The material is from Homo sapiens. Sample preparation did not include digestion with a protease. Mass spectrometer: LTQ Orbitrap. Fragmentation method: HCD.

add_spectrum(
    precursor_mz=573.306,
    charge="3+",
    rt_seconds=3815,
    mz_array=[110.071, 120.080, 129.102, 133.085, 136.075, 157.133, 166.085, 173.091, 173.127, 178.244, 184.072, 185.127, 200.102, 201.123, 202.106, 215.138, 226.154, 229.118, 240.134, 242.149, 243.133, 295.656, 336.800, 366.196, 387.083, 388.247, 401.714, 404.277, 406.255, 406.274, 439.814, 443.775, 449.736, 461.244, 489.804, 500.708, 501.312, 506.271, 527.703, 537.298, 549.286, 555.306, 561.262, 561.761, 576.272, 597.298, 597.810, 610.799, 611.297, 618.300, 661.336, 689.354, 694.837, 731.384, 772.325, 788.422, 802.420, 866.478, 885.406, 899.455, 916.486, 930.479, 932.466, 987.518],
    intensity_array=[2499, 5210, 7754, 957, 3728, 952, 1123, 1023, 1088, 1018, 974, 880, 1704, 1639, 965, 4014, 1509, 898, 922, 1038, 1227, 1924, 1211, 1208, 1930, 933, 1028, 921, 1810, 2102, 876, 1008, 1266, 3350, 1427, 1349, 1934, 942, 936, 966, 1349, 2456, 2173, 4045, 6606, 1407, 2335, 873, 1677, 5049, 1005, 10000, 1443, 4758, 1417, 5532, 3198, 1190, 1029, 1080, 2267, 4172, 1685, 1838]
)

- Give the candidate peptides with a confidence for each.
  M(ox)RNSILAQVLDQSAR
Assignment confidence: 99%

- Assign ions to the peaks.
  461.24,y4+
576.27,y5+
689.35,y6+
788.42,y7+
916.49,y8+
987.52,y9+
618.30,b5+
731.38,b6+
366.20,b6++
802.42,b7+
401.71,b7++
930.48,b8+
899.46,y8-NH3+
449.74,y8-H2O++
866.48,b8-CH4SO+
506.27,b9-H2O++

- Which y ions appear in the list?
  y4, y5, y6, y7, y8 and y9.

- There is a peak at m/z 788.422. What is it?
  The m/z 788.422 peak is y7+, meaning the last 7 residues (VLDQSAR), charge 1+.

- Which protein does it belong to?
  Programmed cell death protein 5 (PDCD5, O14737), residues 39 to 53.